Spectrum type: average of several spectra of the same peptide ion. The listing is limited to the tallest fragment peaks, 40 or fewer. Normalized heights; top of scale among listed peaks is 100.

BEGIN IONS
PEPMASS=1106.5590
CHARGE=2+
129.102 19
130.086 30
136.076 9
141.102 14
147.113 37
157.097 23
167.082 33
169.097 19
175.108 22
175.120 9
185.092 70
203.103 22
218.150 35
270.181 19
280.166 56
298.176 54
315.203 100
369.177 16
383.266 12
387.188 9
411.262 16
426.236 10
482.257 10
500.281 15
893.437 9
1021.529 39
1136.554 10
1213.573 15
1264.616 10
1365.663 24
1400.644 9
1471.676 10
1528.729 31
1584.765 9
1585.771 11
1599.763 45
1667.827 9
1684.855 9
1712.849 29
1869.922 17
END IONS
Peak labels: 147.113: y1 | 218.150: y2 | 315.203: y3 | 1021.529: y10 | 1136.554: y11 | 1264.616: y12 | 1365.663: y13 | 1528.729: y14 | 1599.763: y15 | 203.103: b2 | 387.188: b4 | 1712.849: b16 | 129.102: y1-H2O | 130.086: y1-NH3 | 298.176: y3-NH3 | 426.236: y4-NH3 | 185.092: b2-H2O | 369.177: b4-H2O | 482.257: b5-H2O | 175.108: a2 | 1684.855: a16 | 141.102: int(PA-CO) | 157.097: int(VG) | 169.097: int(PA) | 270.181: int(LVG) | 411.262: int(PSII) | 136.076: imm. Y
Best candidate: TTPSIIAYTQDGETLVGQPAK + a sodium ion in place of a proton (+21.982 Da) (site open), 0.99
Protein's organism: Escherichia coli

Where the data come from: The sample comes from Escherichia coli. Spectra were acquired by HCD fragmentation.